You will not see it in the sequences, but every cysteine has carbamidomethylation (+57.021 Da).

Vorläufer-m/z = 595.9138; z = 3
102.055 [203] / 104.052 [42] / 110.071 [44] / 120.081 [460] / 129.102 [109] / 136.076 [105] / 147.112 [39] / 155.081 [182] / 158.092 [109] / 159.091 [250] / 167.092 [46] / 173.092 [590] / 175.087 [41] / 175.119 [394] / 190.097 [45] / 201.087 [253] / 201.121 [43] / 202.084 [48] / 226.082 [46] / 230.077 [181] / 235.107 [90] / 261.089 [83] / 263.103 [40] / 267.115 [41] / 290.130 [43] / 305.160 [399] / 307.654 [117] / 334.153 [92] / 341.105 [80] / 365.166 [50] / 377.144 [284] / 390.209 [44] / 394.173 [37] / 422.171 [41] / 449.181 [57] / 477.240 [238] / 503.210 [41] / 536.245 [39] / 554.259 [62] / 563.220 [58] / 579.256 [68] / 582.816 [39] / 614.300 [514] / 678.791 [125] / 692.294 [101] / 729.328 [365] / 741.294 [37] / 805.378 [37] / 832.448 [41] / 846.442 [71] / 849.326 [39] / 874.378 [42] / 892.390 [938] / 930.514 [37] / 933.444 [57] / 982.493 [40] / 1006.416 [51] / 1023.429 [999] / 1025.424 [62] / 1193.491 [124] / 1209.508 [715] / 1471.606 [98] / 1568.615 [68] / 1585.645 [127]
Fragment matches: 175.119 [y1 +R] | 390.209 [y3 +TN] | 477.240 [y4 +S] | 614.300 [y5 +H] | 307.654 [y5^2] | 729.328 [y6 +D] | 365.166 [y6^2] | 892.390 [y7 +Y] | 1023.429 [y8 +M] | 1209.508 [y9 +W] | 678.791 [y10^2 +F] | 1471.606 [y11 +D] | 1585.645 [y12 +N] | 201.087 [b2 +AE] | 158.092 [y1-NH3] | 874.378 [y7-H2O] | 503.210 [y8-H2O^2] | 1568.615 [y12-NH3] | 173.092 [a2] | 202.084 [int(ND-CO)] | 230.077 [int(ND)] | 235.107 [int(DF-CO)] | 263.103 [int(DF)] | 334.153 [int(FW)] | 377.144 [int(NDF)] | 449.181 [int(DFW)] | 563.220 [int(NDFW)] | 102.055 [imm. E] | 104.052 [imm. M] | 110.071 [imm. H] | 120.081 [imm. F] | 136.076 [imm. Y] | 159.091 [imm. W]
What it could be:
- AENDFWMYDHSTNR (0.99)
Modified residues: none | Formula: C77H104N22O26S | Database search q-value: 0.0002 | Neutral mass: 1784.720 Da | Residues the ladder does not order: A1-E2, T12-N13

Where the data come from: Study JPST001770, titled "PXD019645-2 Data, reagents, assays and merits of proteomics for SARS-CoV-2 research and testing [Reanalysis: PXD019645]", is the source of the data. The peptides result from digestion with trypsin. The instrument was Orbitrap Fusion Lumos.